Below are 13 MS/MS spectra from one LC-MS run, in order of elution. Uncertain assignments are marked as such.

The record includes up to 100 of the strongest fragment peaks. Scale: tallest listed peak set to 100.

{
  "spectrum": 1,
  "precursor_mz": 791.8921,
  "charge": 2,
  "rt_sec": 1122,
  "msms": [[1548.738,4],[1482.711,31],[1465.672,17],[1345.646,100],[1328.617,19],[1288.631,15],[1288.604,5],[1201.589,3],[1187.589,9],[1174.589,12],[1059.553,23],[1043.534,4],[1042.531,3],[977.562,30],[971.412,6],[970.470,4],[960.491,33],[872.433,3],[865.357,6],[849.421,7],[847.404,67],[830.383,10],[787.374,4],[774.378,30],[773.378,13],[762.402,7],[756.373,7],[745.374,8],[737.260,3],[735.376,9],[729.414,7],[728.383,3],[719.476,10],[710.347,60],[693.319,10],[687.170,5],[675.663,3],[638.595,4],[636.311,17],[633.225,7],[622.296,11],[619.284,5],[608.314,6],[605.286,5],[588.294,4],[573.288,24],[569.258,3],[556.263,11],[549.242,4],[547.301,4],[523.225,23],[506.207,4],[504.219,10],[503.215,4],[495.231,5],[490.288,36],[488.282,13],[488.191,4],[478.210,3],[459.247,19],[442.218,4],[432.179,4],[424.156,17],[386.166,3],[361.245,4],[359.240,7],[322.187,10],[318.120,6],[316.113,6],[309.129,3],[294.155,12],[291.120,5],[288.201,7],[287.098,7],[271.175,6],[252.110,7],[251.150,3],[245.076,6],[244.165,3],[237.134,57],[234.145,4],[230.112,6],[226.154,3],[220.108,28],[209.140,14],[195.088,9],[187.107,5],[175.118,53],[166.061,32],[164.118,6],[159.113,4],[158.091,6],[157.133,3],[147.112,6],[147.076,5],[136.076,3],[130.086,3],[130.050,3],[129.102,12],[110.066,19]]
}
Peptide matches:
#1 VHGNDVLHHNHFR selected as M+1	0.99
Share of listed intensity explained: 59%
Precursor neutral mass: 1581.770 Da (M+1 peak)
Interpreted peaks: y1 (175.118); y2 (322.187); y3 (459.247); y4 (573.288); y5 (710.347); y6 (847.404); y7 (960.491); y8 (1059.553); y9 (1174.589); y10 (1288.631); y11 (1345.646); y12 (1482.711); b2 (237.134); b3 (294.155); b5 (523.225); b6 (622.296); b7 (735.376); b8 (872.433); y1-NH3 (158.091); y3-NH3 (442.218); y4-NH3 (556.263); y5-NH3 (693.319); y6-NH3 (830.383); y8-NH3 (1042.531); y11-NH3 (1328.617); y12-NH3 (1465.672); a2 (209.140); a5 (495.231); internal-HG (195.088); internal-LH (251.150); internal-HN (252.110); internal-GND (287.098); internal-HGN (309.129); internal-GNDV (386.166); internal-HGND (424.156); y8-NH3 13C (1043.534)

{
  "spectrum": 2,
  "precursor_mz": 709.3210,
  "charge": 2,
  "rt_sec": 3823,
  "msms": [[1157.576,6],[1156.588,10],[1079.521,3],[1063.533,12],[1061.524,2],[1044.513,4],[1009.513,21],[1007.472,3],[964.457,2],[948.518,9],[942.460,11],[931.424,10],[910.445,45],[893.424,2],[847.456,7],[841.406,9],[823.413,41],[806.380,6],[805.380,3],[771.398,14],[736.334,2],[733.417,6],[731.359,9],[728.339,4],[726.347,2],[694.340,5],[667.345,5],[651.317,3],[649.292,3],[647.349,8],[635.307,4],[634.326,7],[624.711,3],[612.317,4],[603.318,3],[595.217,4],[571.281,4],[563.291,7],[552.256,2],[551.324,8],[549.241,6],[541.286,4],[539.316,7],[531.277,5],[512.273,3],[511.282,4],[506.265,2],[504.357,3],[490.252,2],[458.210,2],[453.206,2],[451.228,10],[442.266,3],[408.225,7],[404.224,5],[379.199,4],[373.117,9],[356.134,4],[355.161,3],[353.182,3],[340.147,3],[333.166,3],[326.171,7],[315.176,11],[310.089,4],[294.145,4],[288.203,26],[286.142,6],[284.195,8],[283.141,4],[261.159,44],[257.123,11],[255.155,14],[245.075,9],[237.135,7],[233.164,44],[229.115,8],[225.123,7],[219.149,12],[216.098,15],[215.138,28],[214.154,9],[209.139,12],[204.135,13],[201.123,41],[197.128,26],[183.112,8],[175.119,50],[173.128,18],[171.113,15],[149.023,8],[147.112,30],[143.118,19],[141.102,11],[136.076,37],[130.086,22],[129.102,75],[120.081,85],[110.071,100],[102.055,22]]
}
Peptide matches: no reliable match
Precursor neutral mass: 1416.627 Da

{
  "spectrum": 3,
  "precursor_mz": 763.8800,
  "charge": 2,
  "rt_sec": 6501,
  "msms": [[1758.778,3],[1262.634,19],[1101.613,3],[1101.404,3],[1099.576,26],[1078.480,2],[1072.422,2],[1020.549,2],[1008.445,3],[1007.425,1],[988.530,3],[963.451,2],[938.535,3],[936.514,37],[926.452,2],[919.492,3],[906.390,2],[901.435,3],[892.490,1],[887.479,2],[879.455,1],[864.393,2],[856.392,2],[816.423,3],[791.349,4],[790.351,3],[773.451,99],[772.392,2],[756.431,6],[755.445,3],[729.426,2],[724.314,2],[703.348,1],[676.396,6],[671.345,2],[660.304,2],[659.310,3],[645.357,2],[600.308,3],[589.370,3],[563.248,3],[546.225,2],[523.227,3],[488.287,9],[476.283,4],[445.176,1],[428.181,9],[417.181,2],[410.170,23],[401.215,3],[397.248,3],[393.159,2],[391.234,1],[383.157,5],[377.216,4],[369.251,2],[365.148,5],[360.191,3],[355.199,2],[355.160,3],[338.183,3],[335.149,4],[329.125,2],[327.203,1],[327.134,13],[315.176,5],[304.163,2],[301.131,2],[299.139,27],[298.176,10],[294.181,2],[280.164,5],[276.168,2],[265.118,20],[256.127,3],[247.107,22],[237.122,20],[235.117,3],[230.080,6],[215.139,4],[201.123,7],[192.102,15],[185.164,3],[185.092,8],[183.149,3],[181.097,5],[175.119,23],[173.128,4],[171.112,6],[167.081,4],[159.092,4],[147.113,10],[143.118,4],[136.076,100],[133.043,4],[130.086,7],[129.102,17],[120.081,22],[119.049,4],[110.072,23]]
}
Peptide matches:
#1 YTYYYPSIVTTR	0.99
Share of listed intensity explained: 64%
Precursor neutral mass: 1525.745 Da
Interpreted peaks: y1 (175.119); y2 (276.168); y3 (377.216); y4 (476.283); y5 (589.370); y6 (676.396); y7 (773.451); y8 (936.514); y9 (1099.576); y10 (1262.634); b2 (265.118); b3 (428.181); y3-NH3 (360.191); y7-H2O (755.445); y7-NH3 (756.431); y8-NH3 (919.492); b2-H2O (247.107); b3-H2O (410.170); a2 (237.122); internal-PS-H2O (167.081); internal-SI-CO (173.128); internal-PS (185.092); internal-SI (201.123); internal-PSI-H2O (280.164); internal-PSI (298.176); internal-YY-CO (299.139); internal-YY (327.134); Y immonium (136.076)

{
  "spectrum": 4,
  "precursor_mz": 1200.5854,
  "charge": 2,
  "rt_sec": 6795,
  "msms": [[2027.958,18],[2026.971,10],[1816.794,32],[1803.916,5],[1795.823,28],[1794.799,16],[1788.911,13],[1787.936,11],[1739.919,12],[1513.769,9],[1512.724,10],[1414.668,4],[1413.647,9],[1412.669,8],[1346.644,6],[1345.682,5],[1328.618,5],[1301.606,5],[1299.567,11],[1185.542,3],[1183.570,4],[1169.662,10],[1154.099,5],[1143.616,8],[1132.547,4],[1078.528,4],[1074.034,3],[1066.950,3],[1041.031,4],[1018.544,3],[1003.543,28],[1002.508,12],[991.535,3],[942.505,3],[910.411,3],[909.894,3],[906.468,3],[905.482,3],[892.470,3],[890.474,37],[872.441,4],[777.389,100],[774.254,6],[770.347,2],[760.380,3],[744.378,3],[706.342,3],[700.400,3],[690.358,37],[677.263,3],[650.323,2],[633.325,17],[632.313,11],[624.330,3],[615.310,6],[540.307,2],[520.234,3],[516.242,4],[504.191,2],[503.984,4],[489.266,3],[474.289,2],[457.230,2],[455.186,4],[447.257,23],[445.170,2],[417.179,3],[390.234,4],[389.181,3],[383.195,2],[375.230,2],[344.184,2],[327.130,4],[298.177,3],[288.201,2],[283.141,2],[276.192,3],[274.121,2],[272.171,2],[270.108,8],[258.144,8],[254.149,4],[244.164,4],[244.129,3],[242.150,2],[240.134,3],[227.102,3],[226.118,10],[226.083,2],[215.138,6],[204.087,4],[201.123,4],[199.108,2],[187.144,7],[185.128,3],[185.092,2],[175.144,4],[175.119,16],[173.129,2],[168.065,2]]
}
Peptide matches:
#1 DKKPGDFVVLN[Deamidated]QFYDNTQNR selected as M+1	0.45
#2 DKKPGDFVVLNQ[Deamidated]FYDNTQNR selected as M+1	0.05
Precursor neutral mass: 2399.156 Da (M+1 peak)
Interpreted peaks under the best match: y1 (175.119); y5 (632.313); y7 (910.411); y9 (1185.542); y11 (1413.647); y12 (1512.724); y17 (2027.958); y18^2 (1078.528); b2 (244.129); b2-H2O (226.118); b2-NH3 (227.102)

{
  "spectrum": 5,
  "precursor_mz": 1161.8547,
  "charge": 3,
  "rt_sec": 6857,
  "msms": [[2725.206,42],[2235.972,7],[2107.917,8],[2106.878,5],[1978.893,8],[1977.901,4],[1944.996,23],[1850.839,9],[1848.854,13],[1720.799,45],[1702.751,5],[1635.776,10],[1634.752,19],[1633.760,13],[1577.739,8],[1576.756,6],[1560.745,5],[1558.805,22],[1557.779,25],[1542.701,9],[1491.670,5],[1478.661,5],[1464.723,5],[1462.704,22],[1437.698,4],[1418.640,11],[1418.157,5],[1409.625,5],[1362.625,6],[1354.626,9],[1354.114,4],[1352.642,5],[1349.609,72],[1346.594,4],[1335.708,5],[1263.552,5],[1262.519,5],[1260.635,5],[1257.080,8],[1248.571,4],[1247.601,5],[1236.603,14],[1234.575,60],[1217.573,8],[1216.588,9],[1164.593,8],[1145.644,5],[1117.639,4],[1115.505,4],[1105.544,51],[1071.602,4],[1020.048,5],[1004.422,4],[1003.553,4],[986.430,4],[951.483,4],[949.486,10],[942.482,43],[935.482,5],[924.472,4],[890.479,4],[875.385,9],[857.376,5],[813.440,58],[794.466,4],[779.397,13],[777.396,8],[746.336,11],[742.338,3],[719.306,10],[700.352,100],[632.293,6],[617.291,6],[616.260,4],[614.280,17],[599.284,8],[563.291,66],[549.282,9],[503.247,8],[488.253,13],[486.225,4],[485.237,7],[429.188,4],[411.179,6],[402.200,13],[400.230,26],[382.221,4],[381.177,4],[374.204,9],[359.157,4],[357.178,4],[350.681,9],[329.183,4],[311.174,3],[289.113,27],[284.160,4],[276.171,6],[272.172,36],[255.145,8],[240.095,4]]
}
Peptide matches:
#1 SSNLTEQPDFKEEEESGNLDEC[Carbamidomethyl]EIHYQPR selected as M+3	0.85
Share of listed intensity explained: 39%
Precursor neutral mass: 3482.542 Da (M+3 peak)
Interpreted peaks: y2 (272.172); y3 (400.230); y4 (563.291); y5 (700.352); y5^2 (350.681); y6 (813.440); y7 (942.482); y10 (1346.594); b3 (289.113); b4 (402.200); b5 (503.247); b6 (632.293); b11 (1247.601); y2-NH3 (255.145); y3-H2O (382.221); y7-H2O (924.472); b5-H2O (485.237); b5-NH3 (486.225); b6-H2O (614.280); b7-H2O (742.338); a4 (374.204); internal-NLT-H2O (311.174); internal-NLT (329.183); internal-TEQ (359.157); internal-HYQ (429.188); internal-PDFK (488.253); internal-PDFKE (617.291); internal-PDFKEE (746.336)

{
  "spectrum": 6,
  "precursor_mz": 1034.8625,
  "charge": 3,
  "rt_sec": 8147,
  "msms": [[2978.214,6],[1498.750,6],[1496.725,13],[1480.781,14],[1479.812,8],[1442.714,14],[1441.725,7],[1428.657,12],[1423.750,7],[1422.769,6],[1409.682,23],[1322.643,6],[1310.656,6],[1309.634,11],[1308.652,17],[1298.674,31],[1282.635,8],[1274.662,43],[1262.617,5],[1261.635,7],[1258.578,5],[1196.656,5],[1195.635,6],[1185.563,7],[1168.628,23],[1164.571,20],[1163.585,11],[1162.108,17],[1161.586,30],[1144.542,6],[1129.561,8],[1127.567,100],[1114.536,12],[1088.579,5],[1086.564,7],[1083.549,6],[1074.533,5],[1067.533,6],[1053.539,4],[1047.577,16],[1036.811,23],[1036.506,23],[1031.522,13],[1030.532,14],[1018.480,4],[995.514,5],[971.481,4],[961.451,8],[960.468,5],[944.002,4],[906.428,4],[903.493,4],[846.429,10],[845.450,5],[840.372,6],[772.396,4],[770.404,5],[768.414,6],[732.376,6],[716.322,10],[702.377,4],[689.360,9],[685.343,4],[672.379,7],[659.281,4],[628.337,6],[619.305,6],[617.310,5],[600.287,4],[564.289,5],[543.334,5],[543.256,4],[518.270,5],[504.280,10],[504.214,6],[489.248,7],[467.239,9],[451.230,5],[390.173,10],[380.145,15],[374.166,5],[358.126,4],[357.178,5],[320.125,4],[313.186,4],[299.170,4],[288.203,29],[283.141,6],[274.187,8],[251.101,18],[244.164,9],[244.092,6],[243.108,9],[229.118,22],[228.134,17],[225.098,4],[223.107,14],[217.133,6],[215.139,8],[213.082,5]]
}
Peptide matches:
#1 NFQNIYPPSHVLHLSN[Deamidated]IPPSVTENDIR	0.90
Share of listed intensity explained: 23%
Precursor neutral mass: 3101.566 Da
Interpreted peaks: y2 (288.203); y7 (846.429); y8^2 (467.239); y9 (1030.532); y10 (1127.567); y10^2 (564.289); y13 (1442.714); y21^2 (1162.108); b3 (390.173); b4 (504.214); b5 (617.310); y17-H2O^2 (944.002); b5-NH3 (600.287); internal-PPSHV (518.270)

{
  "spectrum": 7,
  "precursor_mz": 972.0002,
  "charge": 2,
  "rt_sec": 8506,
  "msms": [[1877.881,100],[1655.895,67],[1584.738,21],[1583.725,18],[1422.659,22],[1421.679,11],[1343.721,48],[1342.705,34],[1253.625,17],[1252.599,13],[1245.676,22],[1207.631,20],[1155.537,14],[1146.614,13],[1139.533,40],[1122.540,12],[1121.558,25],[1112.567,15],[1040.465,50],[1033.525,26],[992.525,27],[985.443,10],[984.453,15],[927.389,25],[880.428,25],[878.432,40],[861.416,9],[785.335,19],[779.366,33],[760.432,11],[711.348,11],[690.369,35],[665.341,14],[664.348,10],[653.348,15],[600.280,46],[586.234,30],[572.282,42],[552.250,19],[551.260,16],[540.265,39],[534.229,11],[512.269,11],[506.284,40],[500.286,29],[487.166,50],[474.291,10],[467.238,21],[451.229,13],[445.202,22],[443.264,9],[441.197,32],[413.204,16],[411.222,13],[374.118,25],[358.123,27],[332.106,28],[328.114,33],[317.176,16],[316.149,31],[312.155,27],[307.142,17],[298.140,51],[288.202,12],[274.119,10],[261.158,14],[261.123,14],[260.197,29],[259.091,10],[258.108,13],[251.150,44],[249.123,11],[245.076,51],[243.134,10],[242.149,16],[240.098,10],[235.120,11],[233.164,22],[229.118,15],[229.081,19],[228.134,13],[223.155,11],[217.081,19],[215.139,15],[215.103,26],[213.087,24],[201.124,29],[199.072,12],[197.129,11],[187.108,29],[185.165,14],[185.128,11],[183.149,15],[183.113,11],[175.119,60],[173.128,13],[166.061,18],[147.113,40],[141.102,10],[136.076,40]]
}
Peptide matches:
#1 DVTFHPDDIVISEDVIK selected as M+1	0.99
Share of listed intensity explained: 31%
Precursor neutral mass: 1941.986 Da (M+1 peak)
Interpreted peaks: y1 (147.113); y2 (260.197); y4 (474.291); y6 (690.369); y11 (1245.676); y12 (1342.705); b2 (215.103); b3 (316.149); b5 (600.280); b8 (927.389); b9 (1040.465); b10 (1139.533); b11 (1252.599); b14 (1583.725); b3-H2O (298.140); b4-H2O (445.202); a2 (187.108); a5 (572.282); internal-PDD (328.114); internal-SED (332.106); internal-PDDI (441.197); internal-PDDIV (540.265); internal-PDDIVI (653.348); b14 13C (1584.738)

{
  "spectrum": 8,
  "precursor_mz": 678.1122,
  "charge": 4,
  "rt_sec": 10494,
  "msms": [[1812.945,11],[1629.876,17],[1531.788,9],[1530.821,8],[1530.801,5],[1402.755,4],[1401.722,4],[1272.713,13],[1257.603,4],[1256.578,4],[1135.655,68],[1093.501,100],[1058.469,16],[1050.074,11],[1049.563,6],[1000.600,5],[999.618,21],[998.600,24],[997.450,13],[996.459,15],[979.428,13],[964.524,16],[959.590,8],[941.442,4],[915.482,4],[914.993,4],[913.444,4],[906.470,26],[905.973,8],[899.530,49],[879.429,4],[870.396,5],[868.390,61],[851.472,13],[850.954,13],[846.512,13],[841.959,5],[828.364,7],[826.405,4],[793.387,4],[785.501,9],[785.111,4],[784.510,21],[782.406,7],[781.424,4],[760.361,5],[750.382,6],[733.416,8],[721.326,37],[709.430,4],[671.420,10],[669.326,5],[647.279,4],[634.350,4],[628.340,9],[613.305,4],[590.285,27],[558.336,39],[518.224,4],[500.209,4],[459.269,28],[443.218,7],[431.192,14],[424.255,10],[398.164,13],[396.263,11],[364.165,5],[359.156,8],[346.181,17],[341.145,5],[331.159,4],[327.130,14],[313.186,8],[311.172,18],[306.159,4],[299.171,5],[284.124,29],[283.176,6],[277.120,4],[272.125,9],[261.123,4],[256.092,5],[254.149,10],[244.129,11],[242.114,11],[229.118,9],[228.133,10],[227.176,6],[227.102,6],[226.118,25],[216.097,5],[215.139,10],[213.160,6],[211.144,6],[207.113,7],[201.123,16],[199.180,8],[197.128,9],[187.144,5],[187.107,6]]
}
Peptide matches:
#1 N[Deamidated]GVSPGVGIVQAVEEHHVDLIVIGNR	0.90
Share of listed intensity explained: 38%
Precursor neutral mass: 2708.420 Da
Interpreted peaks: y3 (346.181); y4 (459.269); y5 (558.336); y6 (671.420); y7 (784.510); y8 (899.530); y9 (998.600); y10 (1135.655); y11 (1272.713); y13 (1530.801); y14 (1629.876); y15^2 (850.954); y16^2 (914.993); y17^2 (964.524); y19^2 (1049.563); b3 (272.125); b4 (359.156); b8 (669.326); b9 (782.406); y11-NH3^2 (628.340); y15-H2O^2 (841.959); y16-NH3^2 (906.470); b4-H2O (341.145); a3 (244.129); a4 (331.159); internal-SPG (242.114); internal-PGV (254.149); internal-VQA (299.171); internal-PGVG (311.172); internal-PGVGI (424.255)

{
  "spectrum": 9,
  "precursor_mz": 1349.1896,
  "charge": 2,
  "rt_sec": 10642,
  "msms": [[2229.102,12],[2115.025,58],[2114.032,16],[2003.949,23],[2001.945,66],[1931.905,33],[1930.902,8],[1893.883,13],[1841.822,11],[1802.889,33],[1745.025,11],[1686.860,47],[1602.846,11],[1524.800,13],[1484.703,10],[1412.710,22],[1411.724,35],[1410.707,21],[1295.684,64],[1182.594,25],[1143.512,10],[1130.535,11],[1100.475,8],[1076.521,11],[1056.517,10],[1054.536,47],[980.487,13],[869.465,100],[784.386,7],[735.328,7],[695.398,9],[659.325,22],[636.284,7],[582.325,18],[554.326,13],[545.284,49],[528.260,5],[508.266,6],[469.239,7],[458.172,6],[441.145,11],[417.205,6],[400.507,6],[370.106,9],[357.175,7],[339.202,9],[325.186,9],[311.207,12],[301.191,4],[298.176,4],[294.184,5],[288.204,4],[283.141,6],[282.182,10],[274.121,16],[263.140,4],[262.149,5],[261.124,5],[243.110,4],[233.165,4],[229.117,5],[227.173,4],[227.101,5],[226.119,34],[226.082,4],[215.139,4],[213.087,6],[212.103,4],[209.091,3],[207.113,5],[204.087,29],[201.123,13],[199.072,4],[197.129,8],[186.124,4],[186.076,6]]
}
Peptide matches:
#1 DKGPAILAEDYLDIQGQPINPWSR selected as M+1	0.99
Share of listed intensity explained: 61%
Precursor neutral mass: 2696.365 Da (M+1 peak)
Interpreted peaks: y2 (262.149); y4 (545.284); y5 (659.325); y7 (869.465); y9 (1054.536); y10 (1182.594); y11 (1295.684); y12 (1410.707); y14 (1686.860); y16 (1930.902); y17 (2001.945); y18 (2115.025); b5 (469.239); b6 (582.325); b7 (695.398); y4-NH3 (528.260); y8-NH3 (980.487); b2-H2O (226.119); b2-NH3 (227.101); b3-H2O (283.141); a6 (554.326); internal-KG (186.124); internal-LD-CO (201.123); internal-NP (212.103); internal-IL (227.173); internal-LD (229.117); internal-PAI (282.182); internal-PIN (325.186); internal-QPI (339.202); internal-DIQ (357.175); y16 13C (1931.905)

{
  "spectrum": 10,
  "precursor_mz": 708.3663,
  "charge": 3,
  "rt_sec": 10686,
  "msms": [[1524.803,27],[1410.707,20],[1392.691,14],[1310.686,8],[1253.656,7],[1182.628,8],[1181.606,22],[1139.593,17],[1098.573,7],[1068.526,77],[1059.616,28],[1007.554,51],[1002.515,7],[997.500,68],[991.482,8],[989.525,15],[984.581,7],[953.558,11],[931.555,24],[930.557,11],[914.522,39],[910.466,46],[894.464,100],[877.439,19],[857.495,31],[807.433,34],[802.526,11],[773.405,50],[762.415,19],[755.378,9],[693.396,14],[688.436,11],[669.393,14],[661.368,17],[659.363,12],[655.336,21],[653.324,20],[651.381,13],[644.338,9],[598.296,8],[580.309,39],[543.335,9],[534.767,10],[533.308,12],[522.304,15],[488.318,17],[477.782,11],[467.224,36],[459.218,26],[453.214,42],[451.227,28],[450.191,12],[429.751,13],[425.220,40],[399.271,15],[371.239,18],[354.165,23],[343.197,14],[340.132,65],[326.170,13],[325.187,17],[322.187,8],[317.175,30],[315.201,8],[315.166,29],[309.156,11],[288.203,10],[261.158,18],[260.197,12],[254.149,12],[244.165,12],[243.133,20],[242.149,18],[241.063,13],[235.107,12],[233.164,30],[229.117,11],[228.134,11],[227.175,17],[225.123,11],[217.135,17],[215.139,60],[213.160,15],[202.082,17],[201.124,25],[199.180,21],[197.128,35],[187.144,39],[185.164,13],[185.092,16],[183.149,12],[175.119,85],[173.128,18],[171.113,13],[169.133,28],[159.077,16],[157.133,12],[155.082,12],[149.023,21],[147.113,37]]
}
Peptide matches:
#1 C[Pyro-carbamidomethyl]PVLFLTGALASHNHTVFR	0.75
Precursor neutral mass: 2122.077 Da
Interpreted peaks: y1 (175.119); y2 (322.187); y4 (522.304); y5 (659.363); y6 (773.405); y7 (910.466); y8 (997.500); y9 (1068.526); y9^2 (534.767); y10 (1181.606); y12^2 (655.336); y13 (1410.707); y14^2 (762.415); b2 (241.063); b3 (340.132); b4 (453.214); y13-H2O (1392.691); a4 (425.220); internal-GAL (242.149); internal-LTGA (343.197)

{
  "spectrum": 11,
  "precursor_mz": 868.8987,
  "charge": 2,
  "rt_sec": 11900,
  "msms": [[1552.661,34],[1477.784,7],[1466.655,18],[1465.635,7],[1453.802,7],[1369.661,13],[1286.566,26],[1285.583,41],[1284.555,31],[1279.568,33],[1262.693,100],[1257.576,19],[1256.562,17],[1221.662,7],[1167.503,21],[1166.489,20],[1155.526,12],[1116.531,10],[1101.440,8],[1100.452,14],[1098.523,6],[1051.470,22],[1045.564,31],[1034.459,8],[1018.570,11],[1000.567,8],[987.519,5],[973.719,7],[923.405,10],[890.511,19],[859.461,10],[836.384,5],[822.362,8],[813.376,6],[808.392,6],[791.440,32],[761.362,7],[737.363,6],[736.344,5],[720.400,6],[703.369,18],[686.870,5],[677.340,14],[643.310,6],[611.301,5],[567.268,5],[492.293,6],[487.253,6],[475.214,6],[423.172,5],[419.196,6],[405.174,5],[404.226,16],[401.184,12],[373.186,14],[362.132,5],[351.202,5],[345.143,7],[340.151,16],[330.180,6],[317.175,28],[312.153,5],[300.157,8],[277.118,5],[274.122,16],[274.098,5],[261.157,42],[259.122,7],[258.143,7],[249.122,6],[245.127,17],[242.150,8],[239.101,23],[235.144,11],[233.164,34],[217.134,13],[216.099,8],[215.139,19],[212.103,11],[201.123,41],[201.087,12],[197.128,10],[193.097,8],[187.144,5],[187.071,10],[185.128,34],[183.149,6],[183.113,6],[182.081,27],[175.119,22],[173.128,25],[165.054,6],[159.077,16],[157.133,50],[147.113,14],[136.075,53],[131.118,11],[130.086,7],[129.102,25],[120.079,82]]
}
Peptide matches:
#1 ALSGELDQTFAELTGY + a sodium ion in place of a proton (+21.982 Da) (site open)	0.90
Precursor neutral mass: 1735.783 Da
Interpreted peaks: y1 (182.081); y2 (239.101); y3 (340.151); y7 (822.362); y8 (923.405); y9 (1051.470); y10 (1166.489); y11 (1279.568); y13 (1465.635); y14 (1552.661); b2 (185.128); b12 (1284.555); y9-NH3 (1034.459); b11-NH3 (1116.531); a2 (157.133); a12 (1256.562); internal-LSG (258.143); F immonium (120.079); Y immonium (136.075); a12 13C (1257.576)

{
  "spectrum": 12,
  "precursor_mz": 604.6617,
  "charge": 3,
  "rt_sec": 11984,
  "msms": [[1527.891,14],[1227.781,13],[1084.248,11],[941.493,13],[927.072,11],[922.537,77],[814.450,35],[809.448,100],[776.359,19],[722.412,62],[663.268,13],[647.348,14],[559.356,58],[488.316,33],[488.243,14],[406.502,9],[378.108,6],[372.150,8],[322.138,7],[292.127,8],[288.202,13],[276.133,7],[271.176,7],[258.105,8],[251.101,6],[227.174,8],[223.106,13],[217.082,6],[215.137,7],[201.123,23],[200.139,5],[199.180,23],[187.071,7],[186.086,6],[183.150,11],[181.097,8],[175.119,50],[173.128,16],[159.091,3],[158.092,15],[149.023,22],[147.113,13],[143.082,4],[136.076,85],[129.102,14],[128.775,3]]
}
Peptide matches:
#1 YQDAANIILSYASLLR selected as M+1	0.99
Share of listed intensity explained: 74%
Precursor neutral mass: 1810.963 Da (M+1 peak)
Interpreted peaks: y1 (175.119); y2 (288.202); y4 (488.316); y5 (559.356); y6 (722.412); y7 (809.448); y8 (922.537); b2 (292.127); b6 (663.268); b7 (776.359); y1-NH3 (158.092); y2-NH3 (271.176); internal-AA (143.082); internal-LS-CO (173.128); internal-AN (186.086); internal-DA (187.071); internal-II-CO (199.180); internal-LS (201.123); internal-SY-CO (223.106); internal-II (227.174); internal-SY (251.101); internal-DAA (258.105); internal-SYA (322.138); internal-DAAN (372.150); Y immonium (136.076)

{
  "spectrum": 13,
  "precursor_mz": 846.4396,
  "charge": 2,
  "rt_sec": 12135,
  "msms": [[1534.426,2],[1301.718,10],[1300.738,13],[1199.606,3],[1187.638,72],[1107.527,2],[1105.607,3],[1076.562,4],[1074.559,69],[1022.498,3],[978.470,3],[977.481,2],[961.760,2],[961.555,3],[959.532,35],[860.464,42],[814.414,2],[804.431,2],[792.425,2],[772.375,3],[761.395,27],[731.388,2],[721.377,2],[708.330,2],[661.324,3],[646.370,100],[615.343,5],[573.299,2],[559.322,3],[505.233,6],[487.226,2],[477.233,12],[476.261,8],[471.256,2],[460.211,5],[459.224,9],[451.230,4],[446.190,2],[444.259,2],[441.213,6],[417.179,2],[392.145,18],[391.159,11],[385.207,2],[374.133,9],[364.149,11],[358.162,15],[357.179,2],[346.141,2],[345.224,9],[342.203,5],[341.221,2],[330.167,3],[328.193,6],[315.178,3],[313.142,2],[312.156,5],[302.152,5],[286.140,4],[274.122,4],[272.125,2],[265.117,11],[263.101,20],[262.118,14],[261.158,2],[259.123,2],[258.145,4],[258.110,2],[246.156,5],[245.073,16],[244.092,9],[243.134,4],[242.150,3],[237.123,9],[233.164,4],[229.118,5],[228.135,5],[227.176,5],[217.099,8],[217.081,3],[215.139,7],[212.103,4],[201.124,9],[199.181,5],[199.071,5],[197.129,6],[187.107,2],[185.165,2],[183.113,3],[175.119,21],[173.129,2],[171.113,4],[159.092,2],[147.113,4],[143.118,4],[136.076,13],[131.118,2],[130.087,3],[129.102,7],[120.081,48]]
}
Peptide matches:
#1 FN[Deamidated]EILDVVDGIMVAR	0.98
Share of listed intensity explained: 69%
Precursor neutral mass: 1690.865 Da
Interpreted peaks: y1 (175.119); y2 (246.156); y3 (345.224); y4 (476.261); y6 (646.370); y7 (761.395); y8 (860.464); y9 (959.532); y10 (1074.559); y11 (1187.638); y12 (1300.738); b2 (263.101); b3 (392.145); b4 (505.233); y3-NH3 (328.193); b3-H2O (374.133); a3 (364.149); a4 (477.233); internal-GI-CO (143.118); internal-GI (171.113); internal-IL-CO (199.181); internal-LD-CO (201.124); internal-EI-CO (215.139); internal-IL (227.176); internal-LD (229.118); internal-EI (243.134); internal-VDG (272.125); internal-DGI (286.140); internal-GIM (302.152); internal-ILD (342.203); internal-N[Deamidated]EI (358.162); internal-VDGI (385.207); internal-DGIM (417.179); F immonium (120.081)

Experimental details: The biological source of the sample is Schistosoma mansoni. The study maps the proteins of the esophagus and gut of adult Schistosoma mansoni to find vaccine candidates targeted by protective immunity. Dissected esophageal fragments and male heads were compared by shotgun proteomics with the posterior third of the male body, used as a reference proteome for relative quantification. Adult worms perfused from mice at 45 days, fixed in RNAlater, microdissected; sonicated, RapiGest denaturation, reduction/alkylation, trypsin digestion; nano-LC-MS/MS DDA on Q Exactive HF, Orbitrap Fusion (CID/HCD) or Q Exactive (geLC). Experimental condition: material: male head; time: adult, 45 days after mouse infection; sex: male. Digestion of the proteins employed trypsin.